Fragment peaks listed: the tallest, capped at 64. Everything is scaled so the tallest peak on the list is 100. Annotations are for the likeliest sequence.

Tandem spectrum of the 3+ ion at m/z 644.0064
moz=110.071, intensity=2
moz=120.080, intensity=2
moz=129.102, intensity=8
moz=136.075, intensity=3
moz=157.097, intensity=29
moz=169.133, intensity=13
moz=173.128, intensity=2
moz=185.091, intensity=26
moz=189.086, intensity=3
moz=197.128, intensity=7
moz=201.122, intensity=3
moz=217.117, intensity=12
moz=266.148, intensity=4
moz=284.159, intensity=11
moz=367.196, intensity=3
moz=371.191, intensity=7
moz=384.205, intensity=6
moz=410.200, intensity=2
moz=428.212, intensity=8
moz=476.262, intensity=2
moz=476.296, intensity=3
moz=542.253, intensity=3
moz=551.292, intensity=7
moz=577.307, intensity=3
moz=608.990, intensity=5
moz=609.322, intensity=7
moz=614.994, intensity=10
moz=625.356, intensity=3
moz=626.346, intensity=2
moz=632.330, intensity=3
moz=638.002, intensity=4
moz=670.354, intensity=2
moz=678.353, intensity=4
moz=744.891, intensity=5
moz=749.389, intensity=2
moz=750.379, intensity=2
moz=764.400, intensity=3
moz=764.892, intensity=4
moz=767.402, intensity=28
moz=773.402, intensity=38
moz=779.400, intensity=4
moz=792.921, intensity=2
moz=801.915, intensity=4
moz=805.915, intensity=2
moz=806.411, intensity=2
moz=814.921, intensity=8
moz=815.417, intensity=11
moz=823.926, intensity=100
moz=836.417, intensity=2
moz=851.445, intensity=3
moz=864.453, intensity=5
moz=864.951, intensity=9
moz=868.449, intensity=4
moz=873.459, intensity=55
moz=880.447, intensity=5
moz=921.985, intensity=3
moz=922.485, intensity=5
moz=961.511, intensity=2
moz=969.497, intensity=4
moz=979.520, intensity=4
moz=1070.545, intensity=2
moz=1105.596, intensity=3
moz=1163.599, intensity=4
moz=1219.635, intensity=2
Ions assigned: 136.075 = immonium Y, 157.097 = a2+, 169.133 = int. PV-CO, 173.128 = int. VT-CO, 185.091 = b2+, 197.128 = int. PV, 201.122 = int. VT, 217.117 = y2+, 266.148 = b3-H2O+, 284.159 = b3+, 367.196 = b4-H2O+, 371.191 = y4+, 384.205 = y8++, 410.200 = y5-H2O+, 428.212 = y5+, 476.262 = int. GYRV, 542.253 = y6+, 551.292 = int. PKNGPG, 614.994 = y18+++, 638.002 = parent-H2O+++, 670.354 = y7+, 744.891 = y14++, 749.389 = y8-H2O+, 750.379 = y8-NH3+, 764.400 = y15-H2O++, 764.892 = y15-NH3++, 767.402 = y8+, 773.402 = y15++, 814.921 = y16-H2O++, 815.417 = y16-NH3++, 823.926 = y16++, 864.453 = y17-H2O++, 864.951 = y17-NH3++, 868.449 = y9+, 873.459 = y17++, 921.985 = y18++, 922.485 = y18++ isotope, 961.511 = b9+, 969.497 = y10+, 1070.545 = y11+, 1163.599 = b11+
Candidates, best first:
1) SPVTGYRVTTTPKNGPGPT	99%
Elemental formula: C84H136N24O28
Theoretical neutral mass: 1928.9956 Da
Precursor mass error: +0.9 ppm
Explained intensity: 85%
Bond coverage: 14 of 18
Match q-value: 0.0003
Observed mass: 1928.997 Da
Order taken from the database: Y6-V8, P16-G17, P18-T19

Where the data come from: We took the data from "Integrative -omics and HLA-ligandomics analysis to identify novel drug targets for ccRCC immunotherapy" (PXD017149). The origin of the sample is Homo sapiens. HLA ligandomics of clear cell renal cell carcinoma tumors, paired non-tumor kidney tissue and benign tissues was used to find tumor-exclusive HLA-presented peptides. These were intersected with ccRCC-enriched pathway genes from transcriptomics to propose immunotherapy targets. Recorded for this sample: material: tumor tissue; clinical group: clear cell renal cell carcinoma; extract: HLA class II peptides (Tü39 and L243 immunoprecipitation). There was no protease digestion in this experiment. Precursors were fragmented using HCD; instrument: LTQ Orbitrap.